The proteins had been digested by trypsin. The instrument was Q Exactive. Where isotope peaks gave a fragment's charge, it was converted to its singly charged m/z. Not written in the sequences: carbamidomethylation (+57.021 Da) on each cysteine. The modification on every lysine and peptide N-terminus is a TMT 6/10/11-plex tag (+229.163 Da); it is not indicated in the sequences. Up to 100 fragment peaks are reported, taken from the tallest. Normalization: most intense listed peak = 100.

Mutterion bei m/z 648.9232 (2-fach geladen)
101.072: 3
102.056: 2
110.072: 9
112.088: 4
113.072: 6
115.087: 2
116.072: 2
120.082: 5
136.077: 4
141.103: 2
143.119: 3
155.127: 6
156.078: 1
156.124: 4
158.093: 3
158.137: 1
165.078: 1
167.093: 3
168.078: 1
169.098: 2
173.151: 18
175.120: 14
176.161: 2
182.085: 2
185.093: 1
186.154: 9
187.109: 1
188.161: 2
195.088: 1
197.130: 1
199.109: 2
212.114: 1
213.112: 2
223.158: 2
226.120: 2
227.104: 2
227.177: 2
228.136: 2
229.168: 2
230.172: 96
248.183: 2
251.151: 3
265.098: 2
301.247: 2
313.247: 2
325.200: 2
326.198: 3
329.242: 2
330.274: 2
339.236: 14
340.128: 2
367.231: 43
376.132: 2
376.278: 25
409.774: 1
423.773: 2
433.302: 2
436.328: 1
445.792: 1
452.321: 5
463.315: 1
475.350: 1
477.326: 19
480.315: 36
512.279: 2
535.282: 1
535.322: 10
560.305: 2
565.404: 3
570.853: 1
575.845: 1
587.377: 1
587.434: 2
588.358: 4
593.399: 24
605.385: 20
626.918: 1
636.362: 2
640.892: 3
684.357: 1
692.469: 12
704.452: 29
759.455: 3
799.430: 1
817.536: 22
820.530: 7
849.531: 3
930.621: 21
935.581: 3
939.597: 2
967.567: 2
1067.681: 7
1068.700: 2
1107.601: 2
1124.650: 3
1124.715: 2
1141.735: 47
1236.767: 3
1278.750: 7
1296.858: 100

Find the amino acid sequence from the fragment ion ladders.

The neutral mass of the precursor (m/z 648.9232, 2+) is 1295.832 Da.

Reading the y ions from the C-terminus, with water plus a proton (19.018) as the start:
y1 376.278: +357.260 = K(+229.16)
y2 477.326: +101.048 = T
y3 605.385: +128.059 = Q
y4 704.452: +99.067 = V
y5 817.536: +113.084 = L/I
y6 930.621: +113.085 = L/I
From the final y ion to the whole peptide (MH+): 366.22 = H with the terminal +229.16

b ladder (N-terminus first), start = proton (1.007):
b1 367.231: +366.224 = H with the terminal +229.16
b2 480.315: +113.084 = L/I
b3 593.399: +113.084 = L/I
b4 692.469: +99.070 = V
b5 820.530: +128.061 = Q
Last b -> MH+ - H2O (whole peptide): 458.30 = a gap (could be K(+229.16) + T, in either order)

Peptide match HLIVQTK; calc. mass 1295.833 Da. The masses do not tell L from I, so that choice is not read from the ladders.

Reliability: 0.99
What each peak is: 376.28 = y1; 477.33 = y2; 605.39 = y3; 704.45 = y4; 817.54 = y5; 930.62 = y6; 367.23 = b1; 480.32 = b2; 593.40 = b3; 692.47 = b4; 820.53 = b5; 587.38 = y3-H2O; 588.36 = y3-NH3; 339.24 = a1; 452.32 = a2; 565.40 = a3; 101.07 = immonium Q; 110.07 = immonium H; 230.17 = whole tag